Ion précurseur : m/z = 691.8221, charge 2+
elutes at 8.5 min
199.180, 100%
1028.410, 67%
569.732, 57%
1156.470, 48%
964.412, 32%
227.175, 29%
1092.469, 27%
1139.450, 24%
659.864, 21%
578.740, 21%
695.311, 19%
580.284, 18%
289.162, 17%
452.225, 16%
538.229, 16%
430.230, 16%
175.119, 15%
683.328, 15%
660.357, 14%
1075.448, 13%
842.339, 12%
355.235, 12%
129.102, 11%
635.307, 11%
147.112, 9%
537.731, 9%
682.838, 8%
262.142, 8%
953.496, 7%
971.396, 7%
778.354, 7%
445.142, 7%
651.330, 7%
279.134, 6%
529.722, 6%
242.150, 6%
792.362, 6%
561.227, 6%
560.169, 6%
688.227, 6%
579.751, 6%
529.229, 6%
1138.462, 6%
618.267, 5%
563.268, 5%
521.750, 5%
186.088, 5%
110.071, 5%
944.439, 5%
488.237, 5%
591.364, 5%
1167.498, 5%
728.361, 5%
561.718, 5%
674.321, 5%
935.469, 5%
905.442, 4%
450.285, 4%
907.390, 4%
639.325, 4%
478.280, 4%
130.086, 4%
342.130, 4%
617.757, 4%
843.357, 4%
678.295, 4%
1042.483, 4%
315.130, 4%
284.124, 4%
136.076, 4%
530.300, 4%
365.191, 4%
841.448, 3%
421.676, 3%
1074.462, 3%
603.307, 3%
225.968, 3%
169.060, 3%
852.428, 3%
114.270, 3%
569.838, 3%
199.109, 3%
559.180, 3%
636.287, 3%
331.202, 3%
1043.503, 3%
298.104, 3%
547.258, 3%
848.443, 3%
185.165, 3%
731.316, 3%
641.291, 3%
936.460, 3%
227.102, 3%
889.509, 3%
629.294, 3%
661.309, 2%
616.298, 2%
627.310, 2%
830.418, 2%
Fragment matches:
136.076: imm(Y)
175.119: y1+
186.088: internal QG
199.180: a2+
227.175: b2+
242.150: internal IQ
289.162: y2+
315.130: internal QGE
355.235: b3+
421.676: y6++
452.225: y3+
569.732: y9-H2O++
578.740: y9++
580.284: y4+
695.311: y5+
842.339: y6+
907.390: y7-CH4SO+
964.412: y8-CH4SO+
971.396: y7+
1028.410: y8+
1092.469: y9-CH4SO+
1138.462: y9-H2O+
1139.450: y9-NH3+
1156.470: y9+
Suggested sequence: LIQGEM(+15.99)DQYNR
Probability correct: 99%
PTMs: oxidation on M6; Calculated mass: 1381.6296 Da; Intensity explained: 57%; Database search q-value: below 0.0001; Observed mass: 1381.630 Da

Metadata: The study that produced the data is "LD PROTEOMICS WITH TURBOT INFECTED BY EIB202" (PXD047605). Species of origin: Scophthalmus maximus. Proteolysis was carried out with trypsin. Spectra were acquired by HCD fragmentation; the instrument was Q Exactive HF.